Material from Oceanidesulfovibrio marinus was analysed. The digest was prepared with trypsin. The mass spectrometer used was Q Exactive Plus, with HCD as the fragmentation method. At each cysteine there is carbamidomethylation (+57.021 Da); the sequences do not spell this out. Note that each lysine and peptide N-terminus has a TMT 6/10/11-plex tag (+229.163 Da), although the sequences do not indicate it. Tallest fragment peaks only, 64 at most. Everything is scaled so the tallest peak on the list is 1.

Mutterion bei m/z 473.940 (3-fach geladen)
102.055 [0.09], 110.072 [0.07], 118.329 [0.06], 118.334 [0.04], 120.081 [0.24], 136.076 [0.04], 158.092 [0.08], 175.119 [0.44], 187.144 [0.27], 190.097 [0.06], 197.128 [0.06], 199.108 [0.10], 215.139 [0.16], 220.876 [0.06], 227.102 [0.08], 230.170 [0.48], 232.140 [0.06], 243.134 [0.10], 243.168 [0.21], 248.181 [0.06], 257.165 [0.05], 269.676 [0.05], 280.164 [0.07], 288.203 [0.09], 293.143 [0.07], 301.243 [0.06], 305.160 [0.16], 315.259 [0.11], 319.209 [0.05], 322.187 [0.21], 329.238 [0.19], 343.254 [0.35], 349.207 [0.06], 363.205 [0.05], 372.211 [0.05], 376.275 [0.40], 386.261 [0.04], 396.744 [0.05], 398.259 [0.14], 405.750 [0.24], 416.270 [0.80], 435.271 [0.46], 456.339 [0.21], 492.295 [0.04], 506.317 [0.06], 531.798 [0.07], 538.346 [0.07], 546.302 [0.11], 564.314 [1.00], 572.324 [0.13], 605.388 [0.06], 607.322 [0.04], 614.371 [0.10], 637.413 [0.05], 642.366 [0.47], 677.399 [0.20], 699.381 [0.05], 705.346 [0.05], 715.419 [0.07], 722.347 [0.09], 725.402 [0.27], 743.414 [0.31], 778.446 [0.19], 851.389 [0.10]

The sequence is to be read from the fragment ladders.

The precursor has m/z 473.940 and charge 3+, which gives a neutral mass of 1418.798 Da.

y series from the C-terminal end, starting value H2O + H+ (19.018):
y1 175.119: +156.101 = R
y2 322.187: +147.068 = F
y3 435.271: +113.084 = L/I
y4 564.314: +129.043 = E
y5 677.399: +113.085 = L/I
y6 778.446: +101.047 = T
Last y -> MH+ (whole peptide): 641.36 = an unresolved gap

b-ion series, N-terminus onward, starting at 1.007 (a proton):
b1 329.238: +328.231 = V with the terminal +229.16
b2 416.270: +87.032 = S
b4 642.366: +226.096 = tentatively E + P, order unknown
b5 743.414: +101.048 = T

What the steps support is VS{226.096}TLELFR; they leave the rest open. Read L as L or I.

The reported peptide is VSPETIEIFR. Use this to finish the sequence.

PE accounts for the 226.096 gap (calc. 226.095).
The peptide's calculated mass is 1418.797 Da.

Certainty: 0.99
Assignments: [(175.119, "y1"), (322.187, "y2"), (435.271, "y3"), (564.314, "y4"), (677.399, "y5"), (778.446, "y6"), (329.238, "b1"), (416.270, "b2"), (642.366, "b4"), (743.414, "b5"), (158.092, "y1-NH3"), (305.160, "y2-NH3"), (546.302, "y4-H2O"), (398.259, "b2-H2O"), (725.402, "b5-H2O"), (301.243, "a1"), (614.371, "a4"), (715.419, "a5"), (187.144, "TI-CO internal"), (197.128, "TI-H2O internal"), (199.108, "PE-CO internal"), (215.139, "TI internal"), (227.102, "PE internal"), (243.134, "IE internal"), (102.055, "immonium E"), (120.081, "immonium F"), (230.170, "intact tag")]